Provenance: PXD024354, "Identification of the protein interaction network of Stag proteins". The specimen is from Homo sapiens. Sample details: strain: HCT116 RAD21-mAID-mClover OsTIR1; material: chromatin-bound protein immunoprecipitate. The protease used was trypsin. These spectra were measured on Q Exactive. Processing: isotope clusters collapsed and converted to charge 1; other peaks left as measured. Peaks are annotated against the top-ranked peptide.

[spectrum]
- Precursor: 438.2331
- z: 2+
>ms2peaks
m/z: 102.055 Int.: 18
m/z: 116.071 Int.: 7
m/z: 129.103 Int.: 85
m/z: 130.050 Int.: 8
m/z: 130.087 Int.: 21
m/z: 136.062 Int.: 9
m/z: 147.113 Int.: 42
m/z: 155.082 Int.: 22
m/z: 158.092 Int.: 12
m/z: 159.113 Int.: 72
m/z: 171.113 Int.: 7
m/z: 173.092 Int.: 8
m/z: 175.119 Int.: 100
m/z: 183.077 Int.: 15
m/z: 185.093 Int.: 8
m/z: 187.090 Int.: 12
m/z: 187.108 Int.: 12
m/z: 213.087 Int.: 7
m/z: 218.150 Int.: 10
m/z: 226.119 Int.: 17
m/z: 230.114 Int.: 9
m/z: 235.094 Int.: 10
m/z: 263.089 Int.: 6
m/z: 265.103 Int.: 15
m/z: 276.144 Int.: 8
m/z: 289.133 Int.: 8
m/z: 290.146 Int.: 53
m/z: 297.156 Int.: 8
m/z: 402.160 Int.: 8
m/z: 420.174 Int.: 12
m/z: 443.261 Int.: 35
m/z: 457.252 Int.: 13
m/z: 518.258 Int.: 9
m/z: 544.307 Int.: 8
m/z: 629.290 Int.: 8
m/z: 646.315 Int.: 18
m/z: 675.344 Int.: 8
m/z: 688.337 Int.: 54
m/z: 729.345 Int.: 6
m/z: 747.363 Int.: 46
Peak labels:
m/z 158.092: y1-NH3
m/z 175.119: y1
m/z 290.146: y2
m/z 518.258: y4
m/z 629.290: y5-NH3
m/z 646.315: y5
m/z 747.363: y6
Rank 1: KTQIDDR (0.60); or KTQLDDR (0.35)
Precursor neutral mass: 874.452 Da